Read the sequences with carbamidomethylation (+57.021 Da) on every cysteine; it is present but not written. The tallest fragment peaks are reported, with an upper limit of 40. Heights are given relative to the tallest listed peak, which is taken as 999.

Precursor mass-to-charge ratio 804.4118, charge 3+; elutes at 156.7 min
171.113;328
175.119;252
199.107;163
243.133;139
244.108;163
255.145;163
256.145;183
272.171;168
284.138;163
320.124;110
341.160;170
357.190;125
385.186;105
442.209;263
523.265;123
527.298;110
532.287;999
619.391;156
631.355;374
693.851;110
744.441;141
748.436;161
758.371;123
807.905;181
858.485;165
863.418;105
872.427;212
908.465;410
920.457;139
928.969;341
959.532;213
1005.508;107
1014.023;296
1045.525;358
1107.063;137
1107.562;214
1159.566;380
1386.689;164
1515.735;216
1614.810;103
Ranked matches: {"TPWGIIEVENLNHCEFALLR": "99%"}
Modified residues: only the fixed ones | Calculated monoisotopic mass: 2410.2104 Da | Precursor mass error: +1.3 ppm | Taxon: Mus musculus | Order not shown by the fragments: T1-P2, N10-L11, F16-L19
Assignments:
171.113,a_2
175.119,y_1
199.107,b_2
243.133,internal IE
244.108,internal WG
256.145,internal PW-CO
284.138,internal PW
341.160,internal PWG
357.190,a_3
385.186,b_3
442.209,b_4
523.265,y_8++
619.391,y_5
693.851,y_11++
748.436,y_6
758.371,y_12++
807.905,y_13++
863.418,y_14-H2O++
872.427,y_14++
908.465,y_7
920.457,y_15-NH3++
928.969,y_15++
1005.508,y_17-NH3++
1014.023,y_17++
1045.525,y_8
1107.063,y_18++
1107.562,y_18++ M+1
1159.566,y_9
1386.689,y_11
1515.735,y_12
1614.810,y_13

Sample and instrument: Source organism: Mus musculus. The sample: genotype: wild type. Digestion protease: trypsin. Acquisition: HCD on Q Exactive Plus.